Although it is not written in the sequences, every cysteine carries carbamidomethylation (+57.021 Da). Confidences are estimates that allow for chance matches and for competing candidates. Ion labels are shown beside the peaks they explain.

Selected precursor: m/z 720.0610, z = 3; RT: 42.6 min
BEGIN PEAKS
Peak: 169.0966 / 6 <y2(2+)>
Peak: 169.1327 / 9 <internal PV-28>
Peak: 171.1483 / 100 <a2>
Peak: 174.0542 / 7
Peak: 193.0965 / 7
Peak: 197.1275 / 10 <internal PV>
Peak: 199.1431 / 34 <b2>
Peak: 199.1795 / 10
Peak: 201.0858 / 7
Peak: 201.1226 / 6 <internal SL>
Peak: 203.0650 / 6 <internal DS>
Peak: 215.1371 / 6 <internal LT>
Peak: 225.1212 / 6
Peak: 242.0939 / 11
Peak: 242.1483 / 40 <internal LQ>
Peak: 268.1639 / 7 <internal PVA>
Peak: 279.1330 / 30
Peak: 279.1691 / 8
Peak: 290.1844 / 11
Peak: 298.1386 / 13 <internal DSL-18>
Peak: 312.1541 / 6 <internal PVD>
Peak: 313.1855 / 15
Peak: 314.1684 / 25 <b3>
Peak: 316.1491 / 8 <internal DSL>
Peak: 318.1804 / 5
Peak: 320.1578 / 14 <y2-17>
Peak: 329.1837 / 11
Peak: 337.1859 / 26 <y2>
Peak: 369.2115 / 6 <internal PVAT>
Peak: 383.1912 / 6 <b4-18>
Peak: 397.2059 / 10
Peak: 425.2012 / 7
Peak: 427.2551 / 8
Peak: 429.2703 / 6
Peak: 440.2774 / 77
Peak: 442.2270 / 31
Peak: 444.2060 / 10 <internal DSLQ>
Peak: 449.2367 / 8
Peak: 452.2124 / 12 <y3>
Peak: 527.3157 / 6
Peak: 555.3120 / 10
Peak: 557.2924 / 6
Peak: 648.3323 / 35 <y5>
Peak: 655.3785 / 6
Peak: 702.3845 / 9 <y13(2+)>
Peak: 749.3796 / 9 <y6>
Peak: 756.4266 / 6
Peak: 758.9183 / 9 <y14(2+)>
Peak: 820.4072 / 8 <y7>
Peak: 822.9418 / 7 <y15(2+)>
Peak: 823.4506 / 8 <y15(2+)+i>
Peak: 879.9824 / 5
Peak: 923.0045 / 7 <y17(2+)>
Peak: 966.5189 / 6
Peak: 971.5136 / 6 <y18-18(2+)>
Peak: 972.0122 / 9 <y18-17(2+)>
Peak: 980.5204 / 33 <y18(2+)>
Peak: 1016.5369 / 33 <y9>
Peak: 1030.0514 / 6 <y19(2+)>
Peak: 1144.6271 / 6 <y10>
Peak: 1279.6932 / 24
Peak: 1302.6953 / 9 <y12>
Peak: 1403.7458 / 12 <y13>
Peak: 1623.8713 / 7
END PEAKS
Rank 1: VVDSLQLTGTKPVATPVDW(kyn)K
Reliability: strong, 90%
Not ruled out: none found
Elemental formula: C97H160N24O31 | Monoisotopic mass: 2157.1681 Da

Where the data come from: Sample details: material: liver. Proteins were cut into peptides with trypsin. The fragments were produced by HCD.